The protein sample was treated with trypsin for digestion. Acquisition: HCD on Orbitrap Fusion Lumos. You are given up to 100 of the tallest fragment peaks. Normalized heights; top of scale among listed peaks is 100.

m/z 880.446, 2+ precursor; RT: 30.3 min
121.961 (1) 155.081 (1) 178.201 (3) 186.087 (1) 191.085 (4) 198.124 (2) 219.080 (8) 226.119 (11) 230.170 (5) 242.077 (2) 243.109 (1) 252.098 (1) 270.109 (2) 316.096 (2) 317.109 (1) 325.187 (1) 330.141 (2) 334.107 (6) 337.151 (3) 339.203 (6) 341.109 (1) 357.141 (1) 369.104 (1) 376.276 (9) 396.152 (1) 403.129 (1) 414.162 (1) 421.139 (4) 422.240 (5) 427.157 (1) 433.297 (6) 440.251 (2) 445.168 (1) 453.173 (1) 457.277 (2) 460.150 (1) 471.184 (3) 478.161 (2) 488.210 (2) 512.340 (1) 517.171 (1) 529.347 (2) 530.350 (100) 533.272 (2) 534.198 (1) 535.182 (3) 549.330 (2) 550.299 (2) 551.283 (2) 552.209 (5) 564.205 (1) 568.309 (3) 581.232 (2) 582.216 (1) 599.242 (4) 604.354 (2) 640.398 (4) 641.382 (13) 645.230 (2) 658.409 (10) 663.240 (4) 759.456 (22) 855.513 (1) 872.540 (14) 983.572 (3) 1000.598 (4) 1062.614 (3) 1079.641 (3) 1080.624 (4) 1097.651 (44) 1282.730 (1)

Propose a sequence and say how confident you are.
* M[Oxidation]ADSGGQPQLTQPGK[TMT6plex] 99%

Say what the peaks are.
376.276 y(1)+ +K[TMT6plex] | 433.297 y(2)+ +G | 530.350 y(3)+ +P | 658.409 y(4)+ +Q | 759.456 y(5)+ +T | 872.540 y(6)+ +L | 1000.598 y(7)+ +Q | 1097.651 y(8)+ +P | 549.330 y(8)++ | 1282.730 y(10)+ +GQ | 219.080 b(2)+ +M[Oxidation]A | 334.107 b(3)+ +D | 421.139 b(4)+ +S | 478.161 b(5)+ +G | 535.182 b(6)+ +G | 663.240 b(7)+ +Q | 512.340 y(3)-H2O+ | 640.398 y(4)-H2O+ | 641.382 y(4)-NH3+ | 855.513 y(6)-NH3+ | 983.572 y(7)-NH3+ | 1079.641 y(8)-H2O+ | 1080.624 y(8)-NH3+ | 604.354 y(9)-H2O++ | 155.081 b(2)-CH4SO+ | 270.109 b(3)-CH4SO+ | 316.096 b(3)-H2O+ | 357.141 b(4)-CH4SO+ | 403.129 b(4)-H2O+ | 414.162 b(5)-CH4SO+ | 460.150 b(5)-H2O+ | 471.184 b(6)-CH4SO+ | 517.171 b(6)-H2O+ | 599.242 b(7)-CH4SO+ | 645.230 b(7)-H2O+ | 191.085 a(2)+ | 186.087 int. GQ | 198.124 int. QP-CO | 226.119 int. QP | 243.109 int. GGQ | 317.109 int. DSGG | 330.141 int. SGGQ | 339.203 int. PQL | 440.251 int. PQLT | 568.309 int. PQLTQ | 230.170 cleaved tag

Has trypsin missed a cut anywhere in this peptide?
No, none.

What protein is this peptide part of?
Protein NDRG2 (Ndrg2, Q9QYG0), residues 288 to 302.